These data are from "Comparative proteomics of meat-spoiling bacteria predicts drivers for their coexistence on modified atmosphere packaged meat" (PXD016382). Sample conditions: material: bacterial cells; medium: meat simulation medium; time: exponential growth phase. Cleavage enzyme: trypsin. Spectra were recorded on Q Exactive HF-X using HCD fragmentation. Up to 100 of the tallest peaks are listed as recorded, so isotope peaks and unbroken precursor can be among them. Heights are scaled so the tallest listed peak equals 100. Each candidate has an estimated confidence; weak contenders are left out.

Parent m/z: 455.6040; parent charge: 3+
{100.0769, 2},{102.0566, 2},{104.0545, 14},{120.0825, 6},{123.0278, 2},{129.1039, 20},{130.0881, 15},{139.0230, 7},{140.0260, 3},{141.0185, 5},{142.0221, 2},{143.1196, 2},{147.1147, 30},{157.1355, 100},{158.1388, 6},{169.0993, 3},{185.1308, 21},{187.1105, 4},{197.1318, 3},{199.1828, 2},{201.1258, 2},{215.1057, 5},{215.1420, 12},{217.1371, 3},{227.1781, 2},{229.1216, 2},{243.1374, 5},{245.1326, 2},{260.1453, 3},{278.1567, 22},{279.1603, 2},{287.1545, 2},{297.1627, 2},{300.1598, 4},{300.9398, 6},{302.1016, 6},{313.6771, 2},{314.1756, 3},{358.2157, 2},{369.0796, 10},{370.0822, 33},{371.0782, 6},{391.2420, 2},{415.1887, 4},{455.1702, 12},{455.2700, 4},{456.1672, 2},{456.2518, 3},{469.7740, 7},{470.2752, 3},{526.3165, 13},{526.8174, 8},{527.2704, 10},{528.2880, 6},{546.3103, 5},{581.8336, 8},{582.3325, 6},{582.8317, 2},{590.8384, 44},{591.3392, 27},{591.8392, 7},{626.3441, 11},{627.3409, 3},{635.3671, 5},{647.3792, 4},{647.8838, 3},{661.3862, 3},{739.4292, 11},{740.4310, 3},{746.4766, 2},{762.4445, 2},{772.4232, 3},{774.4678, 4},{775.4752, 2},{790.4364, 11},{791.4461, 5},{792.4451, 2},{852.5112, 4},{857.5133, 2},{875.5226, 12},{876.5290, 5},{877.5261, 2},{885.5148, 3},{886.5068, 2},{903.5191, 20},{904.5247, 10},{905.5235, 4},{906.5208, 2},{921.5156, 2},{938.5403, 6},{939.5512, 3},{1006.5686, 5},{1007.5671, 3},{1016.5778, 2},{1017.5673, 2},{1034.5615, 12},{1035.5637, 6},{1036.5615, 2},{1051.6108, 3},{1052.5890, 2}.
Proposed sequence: AIELFRPFIMK (prob. 99%)
Formula: C66H105N15O14S | Error: +15.8 ppm | Matched intensity: 57% | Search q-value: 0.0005 | Neutral mass: 1363.790 Da | Termini: one end was not made by the enzyme | Residues whose order the peaks leave open: F5-R6, P7-F8
Interpreted peaks: y1 147.1147, y2 278.1567, y3 391.2420, y5 635.3671, y7 938.5403, y7²⁺ 469.7740, y8²⁺ 526.3165, y9²⁺ 590.8384, y10²⁺ 647.3792, b2 185.1308, b3 314.1756, y1-H2O 129.1039, y1-NH3 130.0881, y2-H2O 260.1453, y7-NH3 921.5156, y9-H2O²⁺ 581.8336, a2 157.1355, internal IE-CO 215.1420, internal PF-CO 217.1371, internal IE 243.1374, internal PF 245.1326, internal PFI 358.2157, internal ELFR 546.3103, imm. E 102.0566, imm. M 104.0545, imm. F 120.0825, a2+i 158.1388, y2+i 279.1603, y7²⁺+i 470.2752, y8²⁺+i 526.8174, y9-H2O²⁺+i 582.3325, y9-H2O²⁺+2i 582.8317, y9²⁺+i 591.3392, y9²⁺+2i 591.8392, y10²⁺+i 647.8838, y7+i 939.5512